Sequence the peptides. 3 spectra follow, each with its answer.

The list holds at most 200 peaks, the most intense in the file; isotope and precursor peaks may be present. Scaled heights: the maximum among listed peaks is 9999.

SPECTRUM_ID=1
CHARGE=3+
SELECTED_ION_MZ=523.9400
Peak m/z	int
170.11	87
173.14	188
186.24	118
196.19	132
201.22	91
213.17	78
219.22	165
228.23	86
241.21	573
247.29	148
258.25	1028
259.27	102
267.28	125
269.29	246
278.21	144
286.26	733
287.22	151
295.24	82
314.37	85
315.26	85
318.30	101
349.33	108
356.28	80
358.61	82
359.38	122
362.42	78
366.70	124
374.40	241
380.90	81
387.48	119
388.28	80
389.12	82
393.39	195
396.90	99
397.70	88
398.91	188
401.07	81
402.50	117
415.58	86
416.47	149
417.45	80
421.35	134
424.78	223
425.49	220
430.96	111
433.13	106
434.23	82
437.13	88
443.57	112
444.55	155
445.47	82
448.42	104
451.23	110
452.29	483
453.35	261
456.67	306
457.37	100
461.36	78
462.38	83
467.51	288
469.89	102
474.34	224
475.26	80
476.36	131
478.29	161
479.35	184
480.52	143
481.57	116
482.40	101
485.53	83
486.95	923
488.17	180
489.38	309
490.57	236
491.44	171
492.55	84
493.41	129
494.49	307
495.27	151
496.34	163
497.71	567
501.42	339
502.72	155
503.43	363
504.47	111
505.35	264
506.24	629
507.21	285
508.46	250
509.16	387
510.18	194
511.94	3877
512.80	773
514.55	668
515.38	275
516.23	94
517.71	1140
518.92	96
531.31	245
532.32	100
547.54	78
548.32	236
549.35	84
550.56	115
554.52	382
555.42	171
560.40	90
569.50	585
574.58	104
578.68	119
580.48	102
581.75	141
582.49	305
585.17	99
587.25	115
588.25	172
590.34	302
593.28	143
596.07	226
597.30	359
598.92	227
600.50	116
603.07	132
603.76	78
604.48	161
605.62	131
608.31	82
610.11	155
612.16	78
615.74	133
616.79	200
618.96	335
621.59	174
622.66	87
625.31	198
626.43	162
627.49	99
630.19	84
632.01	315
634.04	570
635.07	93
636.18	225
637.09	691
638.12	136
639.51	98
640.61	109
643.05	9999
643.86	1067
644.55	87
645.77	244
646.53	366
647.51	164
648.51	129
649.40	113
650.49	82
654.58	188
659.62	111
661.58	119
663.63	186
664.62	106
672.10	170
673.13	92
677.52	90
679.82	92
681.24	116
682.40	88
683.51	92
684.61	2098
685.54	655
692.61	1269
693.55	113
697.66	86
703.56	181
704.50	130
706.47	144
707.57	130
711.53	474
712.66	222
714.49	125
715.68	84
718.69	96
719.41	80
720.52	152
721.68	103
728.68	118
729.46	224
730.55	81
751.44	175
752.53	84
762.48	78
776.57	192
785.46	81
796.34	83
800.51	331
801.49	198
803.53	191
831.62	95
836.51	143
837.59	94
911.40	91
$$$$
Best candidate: WVFDPEHGIDVKK (0.99)
Modified residues: none | Share of listed intensity explained: 33% | Bond coverage: 6 of 12 | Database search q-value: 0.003 | Observed mass: 1568.798 Da | Order not shown by the fragments: P5-I9, V11-K13
Fragment ions: 489.38 is y4, 511.94 is y9(2+), 569.50 is y10(2+) +D, 643.05 is y11(2+) +F, 692.61 is y12(2+) +V, 286.26 is b2 +WV, 548.32 is b4 +FD, 598.92 is b10(2+), 258.25 is a2 or y2-NH3, 549.35 is b4 M+1

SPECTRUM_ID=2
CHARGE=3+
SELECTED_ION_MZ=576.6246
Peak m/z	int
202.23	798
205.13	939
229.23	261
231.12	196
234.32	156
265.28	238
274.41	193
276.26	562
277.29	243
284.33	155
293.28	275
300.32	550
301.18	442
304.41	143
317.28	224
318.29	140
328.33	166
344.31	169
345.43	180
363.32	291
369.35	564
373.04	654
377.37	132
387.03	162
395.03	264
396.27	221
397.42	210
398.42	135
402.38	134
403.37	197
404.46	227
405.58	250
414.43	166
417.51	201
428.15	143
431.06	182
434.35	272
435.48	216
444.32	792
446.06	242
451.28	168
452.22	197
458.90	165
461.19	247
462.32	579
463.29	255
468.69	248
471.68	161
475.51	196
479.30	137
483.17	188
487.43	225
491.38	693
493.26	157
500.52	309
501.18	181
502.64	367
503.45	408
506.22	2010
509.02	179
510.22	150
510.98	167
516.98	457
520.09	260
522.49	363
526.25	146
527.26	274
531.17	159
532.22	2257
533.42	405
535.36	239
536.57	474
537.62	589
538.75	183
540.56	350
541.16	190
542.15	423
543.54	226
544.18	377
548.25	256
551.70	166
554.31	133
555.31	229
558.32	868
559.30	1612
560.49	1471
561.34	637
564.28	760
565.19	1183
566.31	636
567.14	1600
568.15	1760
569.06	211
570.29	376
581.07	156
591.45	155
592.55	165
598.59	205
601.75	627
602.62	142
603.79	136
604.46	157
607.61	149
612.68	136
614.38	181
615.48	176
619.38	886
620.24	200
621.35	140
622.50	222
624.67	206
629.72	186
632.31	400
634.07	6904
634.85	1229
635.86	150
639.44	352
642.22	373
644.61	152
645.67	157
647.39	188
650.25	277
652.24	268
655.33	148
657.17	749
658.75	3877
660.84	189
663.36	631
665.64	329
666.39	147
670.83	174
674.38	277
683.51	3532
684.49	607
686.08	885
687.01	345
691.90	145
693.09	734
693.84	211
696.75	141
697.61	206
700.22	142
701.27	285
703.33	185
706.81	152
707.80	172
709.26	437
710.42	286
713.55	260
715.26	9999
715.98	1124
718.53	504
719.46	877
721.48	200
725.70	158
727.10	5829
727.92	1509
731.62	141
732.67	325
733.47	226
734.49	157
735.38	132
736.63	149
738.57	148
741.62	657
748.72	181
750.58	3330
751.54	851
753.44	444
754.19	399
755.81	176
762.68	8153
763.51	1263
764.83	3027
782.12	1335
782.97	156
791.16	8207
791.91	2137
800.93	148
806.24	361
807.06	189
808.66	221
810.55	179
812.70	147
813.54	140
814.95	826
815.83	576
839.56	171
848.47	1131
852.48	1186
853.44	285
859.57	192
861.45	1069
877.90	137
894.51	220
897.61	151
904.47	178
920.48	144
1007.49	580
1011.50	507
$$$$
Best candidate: FGASVFSQDAVNKTEK (0.99)
Modified residues: none | Share of listed intensity explained: 29% | Bond coverage: 6 of 15 | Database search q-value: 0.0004 | Organism: Magallana gigas | Observed mass: 1726.852 Da | Order not shown by the fragments: A3-S4, F6-A10, N12-K16
Fragment ions: 619.38 is y5, 634.07 is y11(2+), 683.51 is y12(2+) +V, 762.68 is y14(2+) +AS, 791.16 is y15(2+) +G, 205.13 is b2 +FG, 462.32 is b5 +ASV, 506.22 is b10(2+), 727.10 is y13(2+) or b14(2+), 620.24 is y5 M+1

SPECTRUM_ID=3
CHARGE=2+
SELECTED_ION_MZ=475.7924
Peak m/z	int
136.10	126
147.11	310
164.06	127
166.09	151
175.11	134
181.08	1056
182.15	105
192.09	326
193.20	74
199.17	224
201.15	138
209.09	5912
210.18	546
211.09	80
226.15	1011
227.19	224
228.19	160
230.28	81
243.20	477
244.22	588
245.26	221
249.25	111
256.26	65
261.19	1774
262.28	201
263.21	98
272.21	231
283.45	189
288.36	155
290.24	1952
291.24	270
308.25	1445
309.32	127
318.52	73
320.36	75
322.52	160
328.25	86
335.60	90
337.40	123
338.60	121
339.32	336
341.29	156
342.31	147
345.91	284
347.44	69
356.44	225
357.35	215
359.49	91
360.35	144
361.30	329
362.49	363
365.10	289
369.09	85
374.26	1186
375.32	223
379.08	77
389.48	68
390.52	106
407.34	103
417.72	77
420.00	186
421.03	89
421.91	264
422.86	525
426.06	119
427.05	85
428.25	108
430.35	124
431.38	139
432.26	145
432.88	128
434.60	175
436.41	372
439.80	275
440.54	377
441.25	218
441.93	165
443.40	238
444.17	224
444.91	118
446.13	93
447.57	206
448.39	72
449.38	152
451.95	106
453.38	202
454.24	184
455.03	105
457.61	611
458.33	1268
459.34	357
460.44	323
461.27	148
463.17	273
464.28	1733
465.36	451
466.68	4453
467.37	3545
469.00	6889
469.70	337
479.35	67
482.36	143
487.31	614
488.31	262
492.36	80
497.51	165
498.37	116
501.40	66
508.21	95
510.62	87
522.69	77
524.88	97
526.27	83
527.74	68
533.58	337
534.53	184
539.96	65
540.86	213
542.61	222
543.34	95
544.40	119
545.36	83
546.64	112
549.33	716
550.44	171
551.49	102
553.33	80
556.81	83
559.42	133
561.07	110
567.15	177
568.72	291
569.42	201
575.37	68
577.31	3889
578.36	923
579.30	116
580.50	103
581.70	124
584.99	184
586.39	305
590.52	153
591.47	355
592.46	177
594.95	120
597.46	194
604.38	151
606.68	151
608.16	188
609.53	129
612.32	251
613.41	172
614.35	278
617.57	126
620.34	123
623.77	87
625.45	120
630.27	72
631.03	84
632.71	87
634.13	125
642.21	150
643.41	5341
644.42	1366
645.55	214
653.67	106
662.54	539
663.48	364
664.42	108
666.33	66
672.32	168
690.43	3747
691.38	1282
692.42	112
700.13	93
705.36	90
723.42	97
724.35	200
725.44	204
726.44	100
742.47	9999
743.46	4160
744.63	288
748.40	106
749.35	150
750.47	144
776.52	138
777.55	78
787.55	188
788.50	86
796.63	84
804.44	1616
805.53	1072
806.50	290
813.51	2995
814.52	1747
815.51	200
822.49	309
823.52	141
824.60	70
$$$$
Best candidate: HAVGVIINK (0.99)
Modified residues: none | Share of listed intensity explained: 59% | Bond coverage: 8 of 8 | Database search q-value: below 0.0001 | Observed mass: 949.570 Da | Order not shown by the fragments: none
Fragment ions: 147.11 is y1 +K, 261.19 is y2 +N, 374.26 is y3 +I, 487.31 is y4 +I, 586.39 is y5 +V, 643.41 is y6 +G, 742.47 is y7 +V, 813.51 is y8 +A, 209.09 is b2 +HA, 308.25 is b3 +V, 365.10 is b4 +G, 464.28 is b5 +V, 577.31 is b6 +I, 690.43 is b7 +I, 804.44 is b8 +N, 725.44 is y7-NH3, 290.24 is b3-H2O, 181.08 is a2, 466.68 is prec-H2O(2+), 375.32 is y3 M+1, 465.36 is b5 M+1, 488.31 is y4 M+1, 578.36 is b6 M+1, 644.42 is y6 M+1, 691.38 is b7 M+1, 726.44 is y7-NH3 M+1, 743.46 is y7 M+1, 805.53 is b8 M+1, 814.52 is y8 M+1

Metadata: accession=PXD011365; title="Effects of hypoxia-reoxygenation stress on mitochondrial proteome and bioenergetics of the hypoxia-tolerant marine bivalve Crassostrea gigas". Organism of origin: Magallana gigas. Recorded for this sample: material: gill mitochondria; extract: phosphoprotein-enriched mitochondrial proteins. The enzyme used for digestion was trypsin. Fragment tolerance: 0.5 m/z.